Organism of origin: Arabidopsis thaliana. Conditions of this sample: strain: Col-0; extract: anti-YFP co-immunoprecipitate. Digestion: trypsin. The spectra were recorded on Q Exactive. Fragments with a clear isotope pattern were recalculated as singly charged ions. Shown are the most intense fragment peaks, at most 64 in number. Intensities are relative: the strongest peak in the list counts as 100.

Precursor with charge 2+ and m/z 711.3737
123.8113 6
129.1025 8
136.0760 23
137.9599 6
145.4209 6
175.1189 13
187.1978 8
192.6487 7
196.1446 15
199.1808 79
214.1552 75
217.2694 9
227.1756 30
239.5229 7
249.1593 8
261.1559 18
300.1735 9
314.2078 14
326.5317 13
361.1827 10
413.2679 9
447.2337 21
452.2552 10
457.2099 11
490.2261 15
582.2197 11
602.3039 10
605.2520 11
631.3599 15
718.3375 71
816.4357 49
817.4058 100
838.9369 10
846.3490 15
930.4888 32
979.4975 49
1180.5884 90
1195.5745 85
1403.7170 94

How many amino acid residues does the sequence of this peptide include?
Length: 12 residues.

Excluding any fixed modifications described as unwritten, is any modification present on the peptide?
No, nothing to report.

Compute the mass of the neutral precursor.
Result 1420.733 Da; calc: (m/z − 1.00728) × 2.

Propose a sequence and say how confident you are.
  LLSEYGQALWNK	99%

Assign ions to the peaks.
261.1559 [y(2)]; 447.2337 [y(3)]; 631.3599 [y(5)]; 816.4357 [y(7)]; 979.4975 [y(8)]; 1195.5745 [y(10)]; 227.1756 [b(2)]; 314.2078 [b(3)]; 129.1025 [y(1)-18]; 199.1808 [a(2)]; 136.0760 [immonium Y]

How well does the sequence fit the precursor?
The calculated m/z comes out at 711.3748, for an error of -1.6 ppm.

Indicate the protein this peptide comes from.
Transcription elongation factor SPT6 homolog (SPT6, A8MS85), residues 684 to 695 (not unique: other genes encoding it, 4).

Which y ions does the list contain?
y2, y3, y5, y7, y8 and y10.